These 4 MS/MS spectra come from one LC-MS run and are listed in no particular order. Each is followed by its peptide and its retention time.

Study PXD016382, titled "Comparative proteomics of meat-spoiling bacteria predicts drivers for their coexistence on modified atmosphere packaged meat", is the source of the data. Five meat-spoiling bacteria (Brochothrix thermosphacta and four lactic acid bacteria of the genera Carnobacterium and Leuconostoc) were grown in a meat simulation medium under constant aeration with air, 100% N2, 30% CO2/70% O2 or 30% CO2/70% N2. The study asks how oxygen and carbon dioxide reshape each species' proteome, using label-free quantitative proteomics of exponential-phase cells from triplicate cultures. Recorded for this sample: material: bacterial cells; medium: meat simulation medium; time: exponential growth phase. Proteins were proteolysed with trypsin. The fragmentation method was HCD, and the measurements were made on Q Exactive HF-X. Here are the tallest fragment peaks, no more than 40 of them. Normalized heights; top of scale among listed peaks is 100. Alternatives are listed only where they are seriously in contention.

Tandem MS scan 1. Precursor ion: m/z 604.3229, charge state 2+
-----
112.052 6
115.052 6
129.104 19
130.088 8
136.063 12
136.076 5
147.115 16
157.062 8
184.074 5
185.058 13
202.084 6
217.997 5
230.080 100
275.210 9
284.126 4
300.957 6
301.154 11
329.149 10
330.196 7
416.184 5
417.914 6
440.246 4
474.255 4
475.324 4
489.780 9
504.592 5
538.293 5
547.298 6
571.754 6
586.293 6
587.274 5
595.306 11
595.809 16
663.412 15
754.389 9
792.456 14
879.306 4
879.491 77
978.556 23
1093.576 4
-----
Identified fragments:
y1 +K	147.12
y2 +K	275.21
y4 +SI	475.32
y6 +ST	663.41
y7 +E	792.46
y8 +S	879.49
y8^2	440.25
y9 +V	978.56
y9^2	489.78
y10 +N(deam)	1093.58
y10^2	547.30
b2 +NN(deam)	230.08
b3 +V	329.15
b4 +S	416.18
y1-18	129.10
y1-17	130.09
y10-18^2	538.29
a2	202.08
a3	301.15
p-18^2	595.31
p-17^2	595.81
Plausible peptides:
* NN(deam)VSESTSIKK	90%
* N(deam)NVSESTSIKK	10%
RT: 24.9 min

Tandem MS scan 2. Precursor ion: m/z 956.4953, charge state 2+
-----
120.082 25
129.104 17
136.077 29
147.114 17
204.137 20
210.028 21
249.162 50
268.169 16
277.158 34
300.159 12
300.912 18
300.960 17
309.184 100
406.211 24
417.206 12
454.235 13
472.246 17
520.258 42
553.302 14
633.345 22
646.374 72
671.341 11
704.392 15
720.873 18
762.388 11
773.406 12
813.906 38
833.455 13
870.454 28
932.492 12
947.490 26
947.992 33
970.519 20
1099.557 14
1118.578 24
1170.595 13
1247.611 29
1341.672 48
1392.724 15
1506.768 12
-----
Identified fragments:
y1 +K	147.11
y2 +G	204.14
y3 +W(ox)	406.21
y4 +N	520.26
y5 +I	633.35
y7 +SL	833.46
y8 +H	970.52
y9 +E	1099.56
y10 +A	1170.60
y12 +GN	1341.67
y12^2	671.34
y13^2 +V	720.87
y15^2 +GE	813.91
y16^2 +I	870.45
b5	472.25
b14	1392.72
b15 +N	1506.77
y1-18	129.10
b3-18	268.17
b5-18	454.24
b6-18	553.30
p-18^2	947.49
p-17^2	947.99
int(IGE)	300.16
Plausible peptides:
* ATIGEVGNAEHSLINW(ox)GK	90%
RT: 48.6 min

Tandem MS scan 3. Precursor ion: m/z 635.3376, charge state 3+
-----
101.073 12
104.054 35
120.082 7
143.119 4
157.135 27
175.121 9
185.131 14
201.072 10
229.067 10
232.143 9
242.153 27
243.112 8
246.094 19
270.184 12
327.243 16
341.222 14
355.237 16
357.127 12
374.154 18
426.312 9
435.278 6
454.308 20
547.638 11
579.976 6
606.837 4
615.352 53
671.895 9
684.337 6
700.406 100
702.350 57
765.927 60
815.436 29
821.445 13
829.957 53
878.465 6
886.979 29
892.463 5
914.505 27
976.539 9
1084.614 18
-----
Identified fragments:
y1 +R	175.12
y3 +LF	435.28
y8	976.54
y10^2 +PR	615.35
y11^2 +L	671.90
y12^2 +G	700.41
y13^2 +M	765.93
y14^2 +Q	829.96
y15^2 +N	886.98
b2 +MN	246.09
b3 +Q	374.15
y10-17^2	606.84
y14-17^2	821.45
y15-17^2	878.47
b2-17	229.07
b3-17	357.13
int(AI-28)	157.14
int(AI)	185.13
int(NQ)	243.11
imm. Q	101.07
imm. M	104.05
imm. F	120.08
Plausible peptides:
* MNQMGLPRPMAIELFR	99%
RT: 57.5 min

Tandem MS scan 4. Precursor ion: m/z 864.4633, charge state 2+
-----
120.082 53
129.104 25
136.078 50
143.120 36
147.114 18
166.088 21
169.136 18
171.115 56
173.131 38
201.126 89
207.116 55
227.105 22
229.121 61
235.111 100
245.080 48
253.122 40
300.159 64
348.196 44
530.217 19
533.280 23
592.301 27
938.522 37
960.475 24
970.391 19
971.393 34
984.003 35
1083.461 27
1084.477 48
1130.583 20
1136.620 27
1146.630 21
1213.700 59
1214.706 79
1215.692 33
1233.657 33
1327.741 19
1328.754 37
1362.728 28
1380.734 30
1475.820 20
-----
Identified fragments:
y1 +F	166.09
y2 +S	253.12
y5 +PEL	592.30
y10	1146.63
y12 +FS	1380.73
b2 +AY	235.11
b3 +L	348.20
b8	938.52
b10 +PT	1136.62
b12 +PE	1362.73
b13 +L	1475.82
a2	207.12
imm. F	120.08
imm. Y	136.08
Plausible peptides:
* AYLFSSLRPTPELSF	99%
RT: 61.7 min